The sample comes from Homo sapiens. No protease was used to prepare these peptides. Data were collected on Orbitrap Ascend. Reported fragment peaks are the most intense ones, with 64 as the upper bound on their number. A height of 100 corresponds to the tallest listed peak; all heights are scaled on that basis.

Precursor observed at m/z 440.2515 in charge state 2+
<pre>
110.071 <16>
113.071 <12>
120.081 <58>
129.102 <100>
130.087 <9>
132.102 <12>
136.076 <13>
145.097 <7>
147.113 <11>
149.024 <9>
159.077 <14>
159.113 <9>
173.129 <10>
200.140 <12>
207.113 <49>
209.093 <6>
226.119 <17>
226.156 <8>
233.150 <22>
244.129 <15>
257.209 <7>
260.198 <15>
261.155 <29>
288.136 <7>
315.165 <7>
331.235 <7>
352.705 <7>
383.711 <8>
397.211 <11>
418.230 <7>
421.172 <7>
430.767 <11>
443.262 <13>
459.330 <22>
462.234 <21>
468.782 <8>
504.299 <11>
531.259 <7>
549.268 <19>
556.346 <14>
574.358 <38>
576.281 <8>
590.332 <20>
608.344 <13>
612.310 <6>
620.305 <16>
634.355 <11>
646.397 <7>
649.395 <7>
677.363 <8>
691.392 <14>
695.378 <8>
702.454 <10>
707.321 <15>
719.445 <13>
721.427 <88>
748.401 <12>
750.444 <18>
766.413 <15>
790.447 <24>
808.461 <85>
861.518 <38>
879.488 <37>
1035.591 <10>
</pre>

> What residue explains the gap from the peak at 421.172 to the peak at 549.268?
The separation is 128.096, consistent with lysine (K) at residue mass 128.095.

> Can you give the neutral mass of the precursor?
The neutral mass is 878.488 Da, from (m/z − 1.00728) × 2.

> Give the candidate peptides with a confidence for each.
ASFDKAKL
Chance of being right: 99%

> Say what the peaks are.
721.43 y6, 808.46 y7, 120.08 imm F, 574.36 y5, 790.45 y7-H2O, 459.33 y4, 462.23 internal FDKA, 549.27 b5, 620.31 b6, 260.20 y2, 159.08 b2, 556.35 y5-H2O, 443.26 internal DKAK, 132.10 y1, 748.40 b7, 315.17 internal DKA, 421.17 b4, 331.24 y3, 352.71 y6-NH3^2+, 531.26 b5-H2O, 288.14 b3-H2O

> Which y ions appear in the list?
y1, y2, y3, y4, y5, y6 and y7.

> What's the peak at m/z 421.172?
The ion observed at m/z 421.172 is b4. It represents the first 4 residues (ASFD), charge 1+.